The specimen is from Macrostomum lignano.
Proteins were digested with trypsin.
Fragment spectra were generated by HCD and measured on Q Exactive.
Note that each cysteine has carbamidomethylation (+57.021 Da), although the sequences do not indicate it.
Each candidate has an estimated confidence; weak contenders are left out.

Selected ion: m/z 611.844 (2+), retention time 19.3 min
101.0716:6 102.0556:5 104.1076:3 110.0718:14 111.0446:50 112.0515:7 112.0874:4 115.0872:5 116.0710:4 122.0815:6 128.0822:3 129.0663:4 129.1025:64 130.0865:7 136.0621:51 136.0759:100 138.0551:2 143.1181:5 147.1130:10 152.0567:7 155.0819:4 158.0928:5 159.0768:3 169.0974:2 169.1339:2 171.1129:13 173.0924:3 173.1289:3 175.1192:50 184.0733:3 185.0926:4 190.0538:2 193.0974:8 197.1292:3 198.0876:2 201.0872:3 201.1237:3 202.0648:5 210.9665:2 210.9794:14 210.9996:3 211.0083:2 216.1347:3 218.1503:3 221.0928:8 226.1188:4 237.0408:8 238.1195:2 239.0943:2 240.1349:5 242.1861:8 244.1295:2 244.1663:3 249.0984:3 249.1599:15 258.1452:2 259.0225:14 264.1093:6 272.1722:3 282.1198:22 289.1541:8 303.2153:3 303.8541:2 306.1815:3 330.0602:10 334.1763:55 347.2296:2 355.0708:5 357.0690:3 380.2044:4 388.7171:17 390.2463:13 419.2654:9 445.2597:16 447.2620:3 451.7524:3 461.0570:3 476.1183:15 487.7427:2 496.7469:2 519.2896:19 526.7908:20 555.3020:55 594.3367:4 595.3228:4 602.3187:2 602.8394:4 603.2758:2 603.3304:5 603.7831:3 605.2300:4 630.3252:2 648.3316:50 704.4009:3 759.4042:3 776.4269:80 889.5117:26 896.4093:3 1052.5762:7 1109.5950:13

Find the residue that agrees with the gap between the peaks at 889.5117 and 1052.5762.
Peak-to-peak difference 163.0645; matches tyrosine (Y), residue mass 163.0633.

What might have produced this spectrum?
#1 IGYIKEESKR (confident, 99%)

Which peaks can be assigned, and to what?
- y1, 175.1192
- y2, 303.2153
- y3, 390.2463
- y4, 519.2896
- y5, 648.3316
- y6, 776.4269
- y6++, 388.7171
- y7, 889.5117
- y7++, 445.2597
- y8, 1052.5762
- y8++, 526.7908
- y9, 1109.5950
- y9++, 555.3020
- b2, 171.1129
- b3, 334.1763
- b4, 447.2620
- b6, 704.4009
- y1-NH3, 158.0928
- y5-H2O, 630.3252
- y6-NH3, 759.4042
- y6-NH3++, 380.2044
- a2, 143.1181
- a3, 306.1815
- a4, 419.2654
- parent-H2O++, 602.8394
- parent-NH3++, 603.3304
- int(GY-CO), 193.0974
- int(SK), 216.1347
- int(GY), 221.0928
- int(KE-H2O), 240.1349
- int(IK), 242.1861
- int(KE), 258.1452
- imm(E), 102.0556
- imm(R-NH3), 112.0874
- imm(Y), 136.0759

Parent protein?
RING-type domain-containing protein (A0A1I8F259), residues 74 to 83; it is shared, with other genes numbering 1.

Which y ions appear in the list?
y1, y2, y3, y4, y5, y6, y7, y8 and y9.

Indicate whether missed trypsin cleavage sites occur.
n = 2; after K5 and K9.

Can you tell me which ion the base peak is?
m/z 136.0759, ion imm(Y), the immonium ion of tyrosine.